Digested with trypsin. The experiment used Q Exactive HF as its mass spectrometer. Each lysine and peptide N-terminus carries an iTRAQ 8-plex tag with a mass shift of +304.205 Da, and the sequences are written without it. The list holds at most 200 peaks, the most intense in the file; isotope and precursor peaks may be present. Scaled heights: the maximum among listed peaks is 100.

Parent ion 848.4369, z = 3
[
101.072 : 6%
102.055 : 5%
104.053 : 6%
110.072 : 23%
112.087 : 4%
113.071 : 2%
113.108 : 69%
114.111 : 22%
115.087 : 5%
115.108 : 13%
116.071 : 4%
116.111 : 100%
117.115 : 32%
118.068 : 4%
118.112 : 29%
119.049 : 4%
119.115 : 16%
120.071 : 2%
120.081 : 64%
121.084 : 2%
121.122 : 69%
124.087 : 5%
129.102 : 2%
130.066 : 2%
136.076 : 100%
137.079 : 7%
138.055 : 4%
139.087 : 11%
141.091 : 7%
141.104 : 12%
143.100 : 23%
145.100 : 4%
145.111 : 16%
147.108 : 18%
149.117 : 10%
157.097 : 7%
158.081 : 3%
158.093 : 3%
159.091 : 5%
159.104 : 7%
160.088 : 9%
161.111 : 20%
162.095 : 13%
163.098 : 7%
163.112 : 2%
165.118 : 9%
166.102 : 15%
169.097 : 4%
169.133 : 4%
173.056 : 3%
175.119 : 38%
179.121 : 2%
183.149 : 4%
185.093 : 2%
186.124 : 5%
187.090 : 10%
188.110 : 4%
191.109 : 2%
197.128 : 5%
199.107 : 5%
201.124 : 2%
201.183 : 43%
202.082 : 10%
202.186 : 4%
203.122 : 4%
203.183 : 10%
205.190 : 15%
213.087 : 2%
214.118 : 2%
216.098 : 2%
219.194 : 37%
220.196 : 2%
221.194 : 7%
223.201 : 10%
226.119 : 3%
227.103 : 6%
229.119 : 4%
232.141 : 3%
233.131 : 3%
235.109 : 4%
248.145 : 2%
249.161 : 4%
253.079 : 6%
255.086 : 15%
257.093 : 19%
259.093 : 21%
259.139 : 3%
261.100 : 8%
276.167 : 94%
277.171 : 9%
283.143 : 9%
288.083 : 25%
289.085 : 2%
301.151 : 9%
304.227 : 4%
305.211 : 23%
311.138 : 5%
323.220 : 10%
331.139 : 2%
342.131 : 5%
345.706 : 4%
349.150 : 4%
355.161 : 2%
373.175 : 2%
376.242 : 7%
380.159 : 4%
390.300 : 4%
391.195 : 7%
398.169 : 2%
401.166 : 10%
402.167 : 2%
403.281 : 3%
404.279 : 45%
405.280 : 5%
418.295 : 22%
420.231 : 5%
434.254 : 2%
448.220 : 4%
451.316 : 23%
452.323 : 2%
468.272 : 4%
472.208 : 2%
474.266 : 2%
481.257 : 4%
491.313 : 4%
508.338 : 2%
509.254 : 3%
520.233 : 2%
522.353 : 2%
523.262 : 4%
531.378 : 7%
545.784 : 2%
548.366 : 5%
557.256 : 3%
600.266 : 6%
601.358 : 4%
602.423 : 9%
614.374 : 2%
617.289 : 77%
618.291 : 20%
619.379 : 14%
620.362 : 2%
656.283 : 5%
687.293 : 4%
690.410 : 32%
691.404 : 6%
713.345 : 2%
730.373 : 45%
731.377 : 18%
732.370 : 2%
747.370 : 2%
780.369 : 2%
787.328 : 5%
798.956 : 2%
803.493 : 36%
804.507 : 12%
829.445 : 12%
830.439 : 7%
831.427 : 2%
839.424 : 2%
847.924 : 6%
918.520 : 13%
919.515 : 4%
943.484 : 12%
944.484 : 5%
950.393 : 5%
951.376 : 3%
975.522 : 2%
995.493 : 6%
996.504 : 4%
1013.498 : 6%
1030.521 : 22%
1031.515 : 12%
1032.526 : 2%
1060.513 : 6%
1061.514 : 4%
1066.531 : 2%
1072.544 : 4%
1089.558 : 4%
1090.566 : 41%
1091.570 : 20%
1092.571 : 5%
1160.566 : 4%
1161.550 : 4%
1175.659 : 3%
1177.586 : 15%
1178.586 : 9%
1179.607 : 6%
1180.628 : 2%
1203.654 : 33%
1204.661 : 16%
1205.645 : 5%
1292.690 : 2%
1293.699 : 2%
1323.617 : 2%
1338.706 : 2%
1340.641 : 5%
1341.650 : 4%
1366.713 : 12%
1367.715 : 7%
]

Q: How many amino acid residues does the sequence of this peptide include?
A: It contains 20 residues.

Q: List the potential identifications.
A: VSQALN(deam)GDLYFSNVLPEDTR, probability 99%

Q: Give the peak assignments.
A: 175.119 y1, 276.167 y2, 391.195 y3, 520.233 y4, 617.289 y5, 730.373 y6, 829.445 y7, 943.484 y8, 1030.521 y9, 1177.586 y10, 1340.641 y11, 404.279 b1, 491.313 b2, 690.410 b4, 803.493 b5, 918.520 b6, 1090.566 b8, 1203.654 b9, 1366.713 b10, 158.093 y1-NH3, 259.139 y2-NH3, 600.266 y5-NH3, 713.345 y6-NH3, 1013.498 y9-NH3, 1160.566 y10-NH3, 1323.617 y11-NH3, 601.358 b3-H2O, 1175.659 a9, 173.056 int(N(deam)G), 186.124 int(NV-CO), 199.107 int(PE-CO), 201.124 int(LN(deam)-CO), 202.082 int(SN), 214.118 int(NV), 216.098 int(SQ), 227.103 int(PE), 229.119 int(LN(deam)), 235.109 int(FS), 283.143 int(YF-CO), 288.083 int(N(deam)GD), 301.151 int(SNV), 311.138 int(YF), 331.139 int(FSN-H2O), 342.131 int(PED), 349.150 int(FSN), 380.159 int(YFS-H2O), 398.169 int(YFS), 401.166 int(LN(deam)GD), 448.220 int(FSNV), 101.072 imm Q, 102.055 imm E, 112.087 imm R-NH3, 136.076 imm Y, 305.211 tag ion, 113.108 tag reporter, 114.111 tag reporter, 115.108 tag reporter, 116.111 tag reporter, 117.115 tag reporter, 118.112 tag reporter, 119.115 tag reporter, 121.122 tag reporter, 137.079 imm Y+i, 277.171 y2+i, 289.085 int(N(deam)GD)+i, 402.167 int(LN(deam)GD)+i, 405.280 b1+i, 618.291 y5+i, 731.377 y6+i, 944.484 y8+i, 1031.515 y9+i, 1032.526 y9+2i, 1091.570 b8+i, 1092.571 b8+2i, 1178.586 y10+i, 1204.661 b9+i, 1341.650 y11+i, 1367.715 b10+i

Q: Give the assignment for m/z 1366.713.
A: m/z 1366.713 corresponds to b10, i.e. the first 10 residues (VSQALNGDLY), charge 1+.

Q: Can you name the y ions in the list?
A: y1, y2, y3, y4, y5, y6, y7, y8, y9, y10 and y11.